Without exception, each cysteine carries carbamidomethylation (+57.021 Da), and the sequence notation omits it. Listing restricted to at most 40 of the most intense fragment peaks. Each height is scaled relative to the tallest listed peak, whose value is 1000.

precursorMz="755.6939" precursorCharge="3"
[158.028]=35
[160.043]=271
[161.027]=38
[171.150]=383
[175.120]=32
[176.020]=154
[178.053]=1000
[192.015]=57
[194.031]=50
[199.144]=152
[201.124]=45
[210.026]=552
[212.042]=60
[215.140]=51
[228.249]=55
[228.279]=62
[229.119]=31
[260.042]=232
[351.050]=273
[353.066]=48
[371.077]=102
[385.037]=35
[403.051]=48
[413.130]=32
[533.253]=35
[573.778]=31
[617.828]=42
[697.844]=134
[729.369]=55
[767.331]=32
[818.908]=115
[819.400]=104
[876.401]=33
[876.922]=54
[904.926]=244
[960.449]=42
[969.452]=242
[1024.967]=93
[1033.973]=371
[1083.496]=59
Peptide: VVEEGDELCFTTRPVPTCR [confident, 99%]
Chemical formula: C95H153N27O33S2 | Theoretical neutral mass: 2264.0566 Da | Mass error: +1.5 ppm | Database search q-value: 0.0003 | Observed mass: 2264.060 Da
Ions assigned: 171.150 a2, 175.120 y1, 199.144 b2, 533.253 y4, 617.828 y10 2+, 697.844 y11 2+, 729.369 y6, 818.908 y13 2+, 876.401 y14 2+, 904.926 y15 2+, 960.449 y16-H2O 2+, 969.452 y16 2+, 1024.967 y17-H2O 2+, 1033.973 y17 2+, 1083.496 y18 2+

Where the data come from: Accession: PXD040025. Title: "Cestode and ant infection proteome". The origin of the sample is Temnothorax nylanderi. The study asks how the cestode Anomotaenia brevis changes its ant intermediate host Temnothorax nylanderi, which lives longer and changes behaviour and colour when infected. Haemolymph proteomes of infected ants and uninfected ants were compared to find parasite-secreted proteins and shifts in host proteins. Proteins were digested with trypsin. Precursors were fragmented using HCD; instrument: Q Exactive HF.